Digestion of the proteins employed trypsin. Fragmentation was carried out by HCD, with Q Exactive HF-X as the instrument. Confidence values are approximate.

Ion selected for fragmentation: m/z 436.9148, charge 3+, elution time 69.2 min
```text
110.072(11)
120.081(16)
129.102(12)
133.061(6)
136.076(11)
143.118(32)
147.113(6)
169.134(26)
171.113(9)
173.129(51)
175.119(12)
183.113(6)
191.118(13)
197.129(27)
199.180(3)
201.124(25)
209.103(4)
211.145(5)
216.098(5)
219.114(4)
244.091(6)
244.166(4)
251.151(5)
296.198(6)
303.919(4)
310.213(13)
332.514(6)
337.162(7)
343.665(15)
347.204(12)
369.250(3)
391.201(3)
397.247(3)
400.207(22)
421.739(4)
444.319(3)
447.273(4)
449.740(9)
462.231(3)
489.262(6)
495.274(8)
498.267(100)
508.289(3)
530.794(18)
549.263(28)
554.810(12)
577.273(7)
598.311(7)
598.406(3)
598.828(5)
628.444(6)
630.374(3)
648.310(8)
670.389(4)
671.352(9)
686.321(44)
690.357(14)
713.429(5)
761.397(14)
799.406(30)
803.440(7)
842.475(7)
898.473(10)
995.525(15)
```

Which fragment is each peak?
- y1 +R, 175.119
- y3 +TA, 347.204
- y4 +D, 462.231
- y5 +S, 549.263
- y6 +H, 686.321
- y6^2+, 343.665
- y7 +L, 799.406
- y7^2+, 400.207
- y8 +V, 898.473
- y8^2+, 449.740
- y9 +P, 995.525
- y9^2+, 498.267
- y9^3+, 332.514
- y10^2+ +L, 554.810
- b2 +IS, 201.124
- y7-H2O^2+, 391.201
- y9-H2O^2+, 489.262
- b2-H2O, 183.113
- b3-H2O, 296.198
- a2, 173.129
- PV-CO internal, 169.134
- PV internal, 197.129
- LP internal, 211.145
- LH internal, 251.151
- LPV internal, 310.213
- SLPV internal, 397.247
- PVLH internal, 447.273
- immonium H, 110.072

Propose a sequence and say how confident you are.
ISLPVLHSDTAR (99%)